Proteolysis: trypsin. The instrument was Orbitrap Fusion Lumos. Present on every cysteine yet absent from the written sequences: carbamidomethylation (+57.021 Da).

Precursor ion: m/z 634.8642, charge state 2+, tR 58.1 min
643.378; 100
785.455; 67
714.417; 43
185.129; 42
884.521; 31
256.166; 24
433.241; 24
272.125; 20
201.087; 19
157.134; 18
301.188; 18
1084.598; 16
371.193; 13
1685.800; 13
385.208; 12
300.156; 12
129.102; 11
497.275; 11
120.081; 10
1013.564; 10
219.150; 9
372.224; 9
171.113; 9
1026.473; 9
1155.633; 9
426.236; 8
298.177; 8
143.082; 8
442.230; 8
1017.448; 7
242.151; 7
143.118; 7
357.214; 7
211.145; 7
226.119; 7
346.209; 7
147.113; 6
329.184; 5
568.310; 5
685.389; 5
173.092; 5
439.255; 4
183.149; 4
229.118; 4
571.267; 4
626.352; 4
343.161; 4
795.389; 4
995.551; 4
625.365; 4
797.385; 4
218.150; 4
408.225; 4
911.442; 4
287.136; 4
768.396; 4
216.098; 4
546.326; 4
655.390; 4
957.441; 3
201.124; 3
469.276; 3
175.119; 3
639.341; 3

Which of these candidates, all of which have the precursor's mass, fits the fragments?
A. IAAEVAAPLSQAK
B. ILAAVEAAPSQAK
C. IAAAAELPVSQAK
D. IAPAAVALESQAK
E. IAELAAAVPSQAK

Candidate A, IAAEVAAPLSQAK. Number of matched b and y ions: 16 for A, 5 for B, 9 for C, 7 for D and 7 for E.

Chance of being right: 99%
Peaks accounted for:
y6: 643.378
y8: 785.455
y7: 714.417
b2: 185.129
y9: 884.521
b3: 256.166
y4: 433.241
internal-AAE: 272.125
internal-AE: 201.087
a2: 157.134
y11: 1084.598
internal-AAEV: 371.193
b4: 385.208
internal-AEV: 300.156
y1-H2O: 129.102
internal-PLSQA: 497.275
y10: 1013.564
internal-VA: 171.113
y12: 1155.633
internal-PLSQ: 426.236
internal-PLS: 298.177
internal-AA: 143.082
internal-VAA: 242.151
internal-VA-CO: 143.118
a4: 357.214
internal-PL: 211.145
y3: 346.209
y1: 147.113
y3-NH3: 329.184
internal-AE-CO: 173.092
internal-PL-CO: 183.149
internal-EV: 229.118
b7: 626.352
y10-H2O: 995.551
y6-H2O: 625.365
y2: 218.150
internal-SQA: 287.136
internal-SQ: 216.098
y5: 546.326
y2-NH3: 201.124